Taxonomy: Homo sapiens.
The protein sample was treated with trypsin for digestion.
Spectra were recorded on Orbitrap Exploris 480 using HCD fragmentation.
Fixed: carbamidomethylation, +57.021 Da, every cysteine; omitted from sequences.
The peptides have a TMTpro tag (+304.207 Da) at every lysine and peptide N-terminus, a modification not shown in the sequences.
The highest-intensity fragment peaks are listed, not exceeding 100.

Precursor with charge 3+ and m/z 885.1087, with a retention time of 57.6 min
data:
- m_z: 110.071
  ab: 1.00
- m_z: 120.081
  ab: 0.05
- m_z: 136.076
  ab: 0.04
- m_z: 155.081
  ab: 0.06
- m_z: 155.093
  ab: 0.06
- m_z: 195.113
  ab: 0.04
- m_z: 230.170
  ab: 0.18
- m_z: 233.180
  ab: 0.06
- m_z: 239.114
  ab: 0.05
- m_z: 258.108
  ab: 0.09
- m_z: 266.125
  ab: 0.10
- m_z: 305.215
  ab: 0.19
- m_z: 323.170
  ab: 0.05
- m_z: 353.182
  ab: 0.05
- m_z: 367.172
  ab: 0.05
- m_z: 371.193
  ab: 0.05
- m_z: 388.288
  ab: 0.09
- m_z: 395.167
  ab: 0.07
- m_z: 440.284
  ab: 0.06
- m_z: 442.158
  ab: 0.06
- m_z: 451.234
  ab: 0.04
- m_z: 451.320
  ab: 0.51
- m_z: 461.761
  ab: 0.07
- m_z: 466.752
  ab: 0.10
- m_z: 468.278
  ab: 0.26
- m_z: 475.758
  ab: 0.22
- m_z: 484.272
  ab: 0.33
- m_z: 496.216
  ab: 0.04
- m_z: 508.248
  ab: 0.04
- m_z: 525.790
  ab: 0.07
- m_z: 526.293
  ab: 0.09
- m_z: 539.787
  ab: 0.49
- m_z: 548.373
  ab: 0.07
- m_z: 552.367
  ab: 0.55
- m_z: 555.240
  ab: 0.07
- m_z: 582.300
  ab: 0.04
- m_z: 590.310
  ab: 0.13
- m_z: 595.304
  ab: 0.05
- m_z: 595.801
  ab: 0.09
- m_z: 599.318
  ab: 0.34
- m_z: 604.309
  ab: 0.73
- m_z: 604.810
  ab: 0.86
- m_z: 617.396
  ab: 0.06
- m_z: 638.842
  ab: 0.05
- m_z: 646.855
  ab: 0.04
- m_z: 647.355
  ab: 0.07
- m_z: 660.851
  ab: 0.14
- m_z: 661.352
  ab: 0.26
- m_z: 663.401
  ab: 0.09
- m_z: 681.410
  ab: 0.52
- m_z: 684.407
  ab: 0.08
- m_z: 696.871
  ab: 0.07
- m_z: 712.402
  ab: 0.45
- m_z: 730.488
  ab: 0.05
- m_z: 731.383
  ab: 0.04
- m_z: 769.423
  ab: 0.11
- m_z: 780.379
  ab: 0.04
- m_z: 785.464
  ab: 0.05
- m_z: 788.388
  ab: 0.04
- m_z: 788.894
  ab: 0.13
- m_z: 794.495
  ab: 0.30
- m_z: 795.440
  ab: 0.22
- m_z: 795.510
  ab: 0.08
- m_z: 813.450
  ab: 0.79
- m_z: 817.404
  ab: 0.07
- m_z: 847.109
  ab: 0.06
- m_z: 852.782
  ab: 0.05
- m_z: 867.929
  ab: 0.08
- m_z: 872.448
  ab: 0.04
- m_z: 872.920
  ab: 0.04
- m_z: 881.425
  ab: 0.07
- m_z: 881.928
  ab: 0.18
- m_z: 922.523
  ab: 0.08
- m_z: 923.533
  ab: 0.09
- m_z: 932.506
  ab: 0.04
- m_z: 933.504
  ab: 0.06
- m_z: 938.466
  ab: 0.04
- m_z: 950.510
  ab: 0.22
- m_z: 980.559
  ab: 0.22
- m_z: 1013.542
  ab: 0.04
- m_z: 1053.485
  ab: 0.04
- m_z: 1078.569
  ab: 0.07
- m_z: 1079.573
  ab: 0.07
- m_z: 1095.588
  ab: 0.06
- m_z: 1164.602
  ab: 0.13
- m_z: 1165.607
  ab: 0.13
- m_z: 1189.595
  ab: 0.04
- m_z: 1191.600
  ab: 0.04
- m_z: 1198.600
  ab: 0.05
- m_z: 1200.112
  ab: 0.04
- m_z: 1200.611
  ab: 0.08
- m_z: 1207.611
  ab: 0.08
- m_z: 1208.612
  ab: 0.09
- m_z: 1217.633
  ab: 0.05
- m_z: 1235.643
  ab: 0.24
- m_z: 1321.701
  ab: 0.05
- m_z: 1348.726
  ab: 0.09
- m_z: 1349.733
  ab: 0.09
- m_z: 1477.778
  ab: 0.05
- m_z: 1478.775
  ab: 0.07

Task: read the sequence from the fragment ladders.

Precursor (3+) at m/z 885.1087: neutral mass 2652.304 Da.

Reading from the C-terminal end, the y series starts at water plus a proton (19.018):
y1 451.320: +432.302 = K(+304.21)
y2 552.367: +101.047 = T
y3 681.410: +129.043 = E
y4 794.495: +113.085 = L/I
y5 923.533: +129.038 = E
y6 980.559: +57.026 = G
y7 1095.588: +115.029 = D
Final y -> MH+: 1557.72 = a gap, not read here

b series, reading in from the N-terminus, initial value a proton (1.007):
b1 468.278: +467.271 = Y with the terminal +304.21
b2 599.318: +131.040 = M
b3 712.402: +113.084 = L/I
b4 813.450: +101.048 = T
b5 950.510: +137.060 = H
b6 1078.569: +128.059 = Q
b7 1207.611: +129.042 = E

Between the cleavages of b 1207.611 and y 1095.588, by the precursor mass: 351.12 = a gap, not read here

Together the steps give YMLTHQE{351.12}DGELETK, with each open stretch written as its mass. I and L are not distinguished.

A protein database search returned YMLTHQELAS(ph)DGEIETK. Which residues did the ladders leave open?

Gap 351.12 -> LAS(ph) (351.120)
The whole peptide comes to 2652.300 Da, against 2652.304 measured.

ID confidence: near certain
Peak identities: 110.071 (H immonium) | 604.810 (b7²⁺ isotope) | 813.450 (b4) | 604.309 (b7²⁺) | 552.367 (y2) | 681.410 (y3) | 451.320 (y1) | 539.787 (b6²⁺) | 712.402 (b3) | 599.318 (b2) | 794.495 (y4) | 468.278 (b1) | 1235.643 (y9-H3PO4) | 950.510 (b5) | 795.440 (b4-H2O) | 980.559 (y6) | 475.758 (b5²⁺) | 305.215 (cleaved tag) | 660.851 (b8²⁺) | 1165.607 (y8-H3PO4 isotope) | 1164.602 (y8-H3PO4) | 266.125 (int(HQ)) | 466.752 (b5-H2O²⁺) | 1349.733 (y10-H3PO4 isotope) | 258.108 (int(QE)) | 595.801 (b7-NH3²⁺) | 1208.612 (b7 isotope) | 923.533 (y5) | 663.401 (y3-H2O) | 1348.726 (y10-H3PO4) | 684.407 (a3) | 1207.611 (b7) | 395.167 (int(HQE)) | 1079.573 (b6 isotope) | 1078.569 (b6) | 881.425 (b13-H3PO4²⁺) | 1478.775 (y11-H3PO4 isotope) | 440.284 (a1) | 1095.588 (y7) | 371.193 (int(QEL)) | 1477.778 (y11-H3PO4) | 353.182 (int(QEL-H2O)) | 239.114 (int(TH)) | 595.304 (b7-H2O²⁺) | 367.172 (int(THQ)) | 136.076 (Y immonium) | 932.506 (b5-H2O) | 508.248 (int(HQEL)) | 1189.595 (b7-H2O) | 496.216 (int(THQE))